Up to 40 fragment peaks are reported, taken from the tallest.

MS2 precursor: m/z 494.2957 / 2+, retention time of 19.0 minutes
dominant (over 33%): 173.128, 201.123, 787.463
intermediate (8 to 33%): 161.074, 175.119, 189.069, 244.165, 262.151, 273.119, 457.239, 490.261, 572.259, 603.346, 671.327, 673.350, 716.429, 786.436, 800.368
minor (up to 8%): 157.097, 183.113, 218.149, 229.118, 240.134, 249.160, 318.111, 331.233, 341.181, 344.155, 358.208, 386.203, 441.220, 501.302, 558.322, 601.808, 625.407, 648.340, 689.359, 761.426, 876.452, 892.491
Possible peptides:
* SLASNALIAK, probable
Modified residues: none
Formula: C43H78N12O14
Precursor mass error: +0.8 ppm
Matched intensity: 46%
Bond coverage: 4 of 9
Measured neutral mass: 986.577 Da
Order not shown by the fragments: S1-L2, S4-L7, A9-K10
Fragment matches: 173.13 [a2], 183.11 [b2-H2O], 201.12 [b2], 218.15 [y2], 244.17 [a3], 331.23 [y3], 341.18 [b4-H2O], 344.16 [ASNA internal], 716.43 [y7], 787.46 [y8]
Probably mixed in: ASNILLDSR, charge 2, m/z 494.78; its peaks: 175.12 [y1], 262.15 [y2], 273.12 [b3], 386.20 [b4], 490.26 [y4], 603.35 [y5]

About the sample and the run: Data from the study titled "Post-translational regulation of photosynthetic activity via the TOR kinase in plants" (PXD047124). The origin of the sample is Nicotiana benthamiana. Recorded for this sample: material: leaf; treatment: biotin labelling; extract: streptavidin enrichment of biotinylated proteins. Enzyme used for proteolysis: trypsin. The spectra come from Q Exactive, and fragmentation was by HCD.